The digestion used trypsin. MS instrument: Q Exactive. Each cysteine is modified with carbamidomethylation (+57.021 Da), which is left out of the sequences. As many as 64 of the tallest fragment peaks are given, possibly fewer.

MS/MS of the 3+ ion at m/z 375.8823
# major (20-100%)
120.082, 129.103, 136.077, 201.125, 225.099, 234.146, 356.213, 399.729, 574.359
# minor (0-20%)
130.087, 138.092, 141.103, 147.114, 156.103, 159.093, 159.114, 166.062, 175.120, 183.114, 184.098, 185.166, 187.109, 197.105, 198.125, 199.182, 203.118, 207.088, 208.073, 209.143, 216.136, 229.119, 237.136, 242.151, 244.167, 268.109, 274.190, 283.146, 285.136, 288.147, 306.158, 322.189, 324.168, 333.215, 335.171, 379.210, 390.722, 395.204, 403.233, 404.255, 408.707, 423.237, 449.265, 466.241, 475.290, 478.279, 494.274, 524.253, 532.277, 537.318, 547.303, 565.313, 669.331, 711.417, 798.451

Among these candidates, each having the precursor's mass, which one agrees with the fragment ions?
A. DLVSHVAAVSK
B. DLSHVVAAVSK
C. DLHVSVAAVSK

A. The counts of b and y ions that match are 12 for A, 8 for B and 8 for C.

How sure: secure
What each peak is: y1-H2O 129.103; y1-NH3 130.087; y1 147.114; int. VS-CO 159.114; int. VS 187.109; int. SH-CO 197.105; a2 201.125; int. SH-H2O 207.088; int. HV-CO 209.143; y2-H2O 216.136; int. SH 225.099; b2 229.119; y2 234.146; int. HV 237.136; int. VAA 242.151; int. VSH-H2O 306.158; int. VSH 324.168; y3 333.215; y7^2 356.213; int. HVAA 379.210; y8-H2O^2 390.722; int. SHVA 395.204; y8^2 399.729; y4 404.255; int. VSHV 423.237; y9^2 449.265; y5 475.290; y6 574.359; y7 711.417; y8 798.451